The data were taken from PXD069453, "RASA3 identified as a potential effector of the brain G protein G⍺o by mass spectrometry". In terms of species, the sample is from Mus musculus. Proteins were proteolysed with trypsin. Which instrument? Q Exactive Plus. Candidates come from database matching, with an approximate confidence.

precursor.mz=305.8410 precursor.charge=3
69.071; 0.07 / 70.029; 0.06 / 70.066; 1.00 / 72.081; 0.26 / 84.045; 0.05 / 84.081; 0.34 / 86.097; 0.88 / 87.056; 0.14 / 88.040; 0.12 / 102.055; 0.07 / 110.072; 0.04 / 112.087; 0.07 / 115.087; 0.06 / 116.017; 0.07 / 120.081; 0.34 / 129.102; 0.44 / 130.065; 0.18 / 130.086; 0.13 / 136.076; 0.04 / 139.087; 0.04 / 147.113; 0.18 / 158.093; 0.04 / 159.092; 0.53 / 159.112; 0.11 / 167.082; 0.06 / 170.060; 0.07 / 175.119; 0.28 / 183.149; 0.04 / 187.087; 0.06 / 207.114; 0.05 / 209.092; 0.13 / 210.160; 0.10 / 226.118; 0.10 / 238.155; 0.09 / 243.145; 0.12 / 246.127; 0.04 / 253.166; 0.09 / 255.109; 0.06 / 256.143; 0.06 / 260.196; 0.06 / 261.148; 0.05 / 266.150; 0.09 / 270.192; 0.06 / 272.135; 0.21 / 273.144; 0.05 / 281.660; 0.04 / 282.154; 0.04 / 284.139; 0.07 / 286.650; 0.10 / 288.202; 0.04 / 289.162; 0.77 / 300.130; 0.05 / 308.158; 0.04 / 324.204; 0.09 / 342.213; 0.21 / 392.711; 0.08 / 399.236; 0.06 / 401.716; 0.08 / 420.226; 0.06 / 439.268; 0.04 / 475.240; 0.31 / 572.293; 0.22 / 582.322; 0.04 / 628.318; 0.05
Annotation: 70.066 (P immonium), 86.097 (L/I immonium), 129.102 (y1-H2O), 84.081 (K-NH3 immonium), 147.113 (y1), 130.086 (y1-NH3), 253.166 (b2-NH3), 401.716 (y6^2), 392.711 (y6-H2O^2), 102.055 (E immonium), 112.087 (R-NH3 immonium), 260.196 (y2), 270.192 (b2), 420.226 (y3), 399.236 (b3), 84.045 (E-H2O immonium), 628.318 (y5-H2O)
Top hit: IREPC(+57.02)LK
Conf.: confident, 99%
Modifications: carbamidomethylation on C5
Monoisotopic mass: 914.5008 Da
Precursor error: +0.4 ppm
Bond coverage: 6 of 6
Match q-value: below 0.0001
Source protein: Dynamin-1 (Dnm1, P39053)
Species: Mus musculus
Order taken from the database: none
Apparently also in the isolation window: NKVPWNR, 3+, precursor 305.17. Ions: 175.119 (y1), 243.145 (b2), 289.162 (y2), 342.213 (b3), 439.268 (b4), 475.240 (y3), 572.293 (y4)